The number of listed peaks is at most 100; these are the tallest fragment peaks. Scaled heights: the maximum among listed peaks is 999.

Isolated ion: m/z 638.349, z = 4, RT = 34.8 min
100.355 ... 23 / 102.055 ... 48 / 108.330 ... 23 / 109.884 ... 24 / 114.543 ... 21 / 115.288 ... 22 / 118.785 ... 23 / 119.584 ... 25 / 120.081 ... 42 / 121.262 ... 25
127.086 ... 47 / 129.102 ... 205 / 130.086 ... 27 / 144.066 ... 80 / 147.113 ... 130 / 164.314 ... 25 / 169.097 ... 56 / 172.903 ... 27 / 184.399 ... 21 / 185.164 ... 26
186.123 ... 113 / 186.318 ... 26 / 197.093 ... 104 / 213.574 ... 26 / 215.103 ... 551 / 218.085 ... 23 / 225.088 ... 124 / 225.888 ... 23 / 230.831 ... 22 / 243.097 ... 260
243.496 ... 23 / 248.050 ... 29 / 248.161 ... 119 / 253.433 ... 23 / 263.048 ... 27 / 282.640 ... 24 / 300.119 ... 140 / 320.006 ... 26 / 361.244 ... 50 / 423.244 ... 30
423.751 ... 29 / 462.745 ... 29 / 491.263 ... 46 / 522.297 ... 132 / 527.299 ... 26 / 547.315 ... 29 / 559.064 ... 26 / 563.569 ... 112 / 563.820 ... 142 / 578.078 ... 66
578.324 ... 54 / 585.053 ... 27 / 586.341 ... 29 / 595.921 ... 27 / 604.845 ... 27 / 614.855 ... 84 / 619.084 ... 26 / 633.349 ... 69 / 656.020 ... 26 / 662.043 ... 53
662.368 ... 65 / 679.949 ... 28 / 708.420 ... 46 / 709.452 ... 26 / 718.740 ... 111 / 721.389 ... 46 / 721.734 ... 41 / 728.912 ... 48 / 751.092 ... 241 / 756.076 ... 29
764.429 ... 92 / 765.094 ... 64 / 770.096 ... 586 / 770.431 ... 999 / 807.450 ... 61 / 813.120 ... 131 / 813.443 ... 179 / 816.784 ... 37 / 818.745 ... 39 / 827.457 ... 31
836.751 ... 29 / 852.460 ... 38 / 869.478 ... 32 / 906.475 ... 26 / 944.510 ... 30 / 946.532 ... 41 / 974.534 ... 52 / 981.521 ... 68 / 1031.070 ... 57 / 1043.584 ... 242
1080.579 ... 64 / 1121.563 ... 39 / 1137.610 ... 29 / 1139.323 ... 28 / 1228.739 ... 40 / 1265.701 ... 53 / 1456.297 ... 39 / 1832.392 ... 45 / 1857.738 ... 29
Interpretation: (+42.01)-AEGPGLNRTGVEVGKPTHFTVLTK
Confidence: 99%
Close rivals: none
Modifications: acetylation on the N-terminus
Calculated mass: 2549.3602 Da
Protein match: Filamin-C (FLNC, Q14315)
Organism: Homo sapiens
Neutral mass: 2549.367 Da
Residues whose order the peaks leave open: G5-L6, N7-V11, E12-V13, F19-V21
Fragment annotation: 102.06 (Imm-E) | 120.08 (Imm-F) | 129.10 (y1-H2O) | 130.09 (y1-NH3) | 147.11 (y1) | 186.12 (internal GK) | 215.10 (a2) | 225.09 (b2-H2O) | 243.10 (b2) | 248.16 (y2) | 300.12 (b3) | 361.24 (y3) | 423.24 (y7++) | 522.30 (y9++) | 563.57 (y21++++) | 563.82 (y21++++ isotope) | 586.34 (y10++) | 614.86 (y11++) | 662.04 (y18+++) | 708.42 (y6) | 718.74 (y20+++) | 728.91 (y13++) | 751.09 (y21+++) | 770.10 (y22+++) | 770.43 (y22+++ isotope) | 813.12 (y23+++) | 946.53 (y8) | 1043.58 (y9)

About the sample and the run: The sample analysed here came from Homo sapiens. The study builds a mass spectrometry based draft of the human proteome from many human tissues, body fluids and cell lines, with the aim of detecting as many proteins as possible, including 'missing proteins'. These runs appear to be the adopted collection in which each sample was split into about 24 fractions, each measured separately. Proteolysis was carried out with trypsin. The peptide ions were fragmented by HCD.